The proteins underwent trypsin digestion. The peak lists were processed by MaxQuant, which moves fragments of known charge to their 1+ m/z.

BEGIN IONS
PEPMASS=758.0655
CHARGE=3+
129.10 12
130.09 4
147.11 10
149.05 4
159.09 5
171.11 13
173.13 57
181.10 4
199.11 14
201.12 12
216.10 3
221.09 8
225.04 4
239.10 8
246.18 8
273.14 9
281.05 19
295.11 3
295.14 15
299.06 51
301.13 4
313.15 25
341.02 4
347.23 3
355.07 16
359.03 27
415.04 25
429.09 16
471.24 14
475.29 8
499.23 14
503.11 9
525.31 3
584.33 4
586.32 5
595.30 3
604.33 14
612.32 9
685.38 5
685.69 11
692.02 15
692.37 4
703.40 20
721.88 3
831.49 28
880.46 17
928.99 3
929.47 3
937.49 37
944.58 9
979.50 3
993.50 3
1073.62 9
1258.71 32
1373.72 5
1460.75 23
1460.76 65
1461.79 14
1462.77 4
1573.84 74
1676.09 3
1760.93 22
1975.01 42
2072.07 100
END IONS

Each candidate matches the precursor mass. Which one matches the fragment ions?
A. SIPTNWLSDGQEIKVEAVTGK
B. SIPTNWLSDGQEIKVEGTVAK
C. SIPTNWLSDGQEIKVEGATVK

Selected: C, SIPTNWLSDGQEIKVEGATVK.

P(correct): 0.99
Assignments:
129.10 → y1-H2O
130.09 → y1-NH3
147.11 → y1
159.09 → W immonium
171.11 → internal-PT-CO
173.13 → a2
181.10 → internal-PT-H2O
199.11 → internal-PT
201.12 → b2
216.10 → internal-TN
246.18 → y2
273.14 → internal-NW-CO
295.14 → internal-PTN-H2O
301.13 → internal-NW
313.15 → internal-PTN
347.23 → y3
475.29 → y5
499.23 → internal-PTNW
586.32 → y6-H2O
604.33 → y6
612.32 → internal-PTNWL
703.40 → y7
721.88 → y14-H2O²⁺
831.49 → y8
880.46 → y16²⁺
937.49 → y17²⁺
944.58 → y9
979.50 → y18-NH3²⁺
1073.62 → y10
1258.71 → y12
1373.72 → y13
1460.76 → y14
1573.84 → y15
1975.01 → y18
2072.07 → y19